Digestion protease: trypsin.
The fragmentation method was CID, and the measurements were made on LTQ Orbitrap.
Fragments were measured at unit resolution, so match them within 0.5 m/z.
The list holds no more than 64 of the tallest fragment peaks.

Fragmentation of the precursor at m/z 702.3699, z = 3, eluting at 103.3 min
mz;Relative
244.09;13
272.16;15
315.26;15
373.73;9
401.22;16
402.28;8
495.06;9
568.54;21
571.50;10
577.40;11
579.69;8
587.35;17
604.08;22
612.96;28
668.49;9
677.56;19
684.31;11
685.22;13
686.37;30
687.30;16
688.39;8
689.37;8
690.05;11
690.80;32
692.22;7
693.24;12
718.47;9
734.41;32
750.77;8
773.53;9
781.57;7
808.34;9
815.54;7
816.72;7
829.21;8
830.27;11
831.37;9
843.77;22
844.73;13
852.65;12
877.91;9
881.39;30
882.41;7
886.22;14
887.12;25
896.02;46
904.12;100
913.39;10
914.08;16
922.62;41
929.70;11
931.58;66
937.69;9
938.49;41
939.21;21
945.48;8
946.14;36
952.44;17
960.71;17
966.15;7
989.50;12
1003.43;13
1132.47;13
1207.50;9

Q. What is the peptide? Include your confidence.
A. {"QGLPPRDELFAFFNASAPK": "90%"}

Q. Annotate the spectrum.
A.
- y2, 244.09
- y3, 315.26
- y4, 402.28
- b10-H2O++, 568.54
- b10++, 577.40
- y6, 587.35
- b11-H2O++, 604.08
- b11++, 612.96
- b12-H2O++, 677.56
- b12++, 686.37
- y7, 734.41
- b15++, 852.65
- y8, 881.39
- y8 isotope, 882.41
- b16-H2O++, 887.12
- b16++, 896.02
- y16++, 904.12
- b17-H2O++, 922.62
- b17++, 931.58
- y9, 952.44
- y17++, 960.71
- y18++ or b9-NH3, 989.50

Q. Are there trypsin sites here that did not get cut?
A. No cut occurred after R6, so the count is 1.